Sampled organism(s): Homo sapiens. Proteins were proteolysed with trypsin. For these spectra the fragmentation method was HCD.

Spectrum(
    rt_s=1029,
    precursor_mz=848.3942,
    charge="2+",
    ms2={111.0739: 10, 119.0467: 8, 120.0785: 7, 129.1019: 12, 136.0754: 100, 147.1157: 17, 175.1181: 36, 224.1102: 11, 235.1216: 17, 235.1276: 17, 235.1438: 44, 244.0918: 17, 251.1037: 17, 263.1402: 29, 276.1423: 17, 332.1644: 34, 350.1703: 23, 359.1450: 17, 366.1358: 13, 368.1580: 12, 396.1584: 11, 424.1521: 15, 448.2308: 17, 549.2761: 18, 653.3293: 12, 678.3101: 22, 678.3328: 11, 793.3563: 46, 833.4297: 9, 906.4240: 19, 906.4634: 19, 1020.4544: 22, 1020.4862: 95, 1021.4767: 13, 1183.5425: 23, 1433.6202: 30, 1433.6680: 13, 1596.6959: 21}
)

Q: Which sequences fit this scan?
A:
1) VYSYYNLDETC(+57.02)IR (prob. 99%)

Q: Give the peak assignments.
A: 136.0754 imm. Y; 1020.4862 y8+; 793.3563 y6+; 235.1438 a2+; 175.1181 y1+; 332.1644 b3-H2O+; 1433.6202 y11+; 263.1402 b2+; 1183.5425 y9+; 350.1703 b3+; 1596.6959 y12+; 906.4240 y7+; 549.2761 y4+; 448.2308 y3+; 251.1037 int YS; 678.3328 y5+

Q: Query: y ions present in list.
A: y1, y3, y4, y5, y6, y7, y8, y9, y11 and y12.

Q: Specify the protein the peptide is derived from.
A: Complement C3 (C3, Q2UVX4, Bos taurus), residues 1477 to 1489.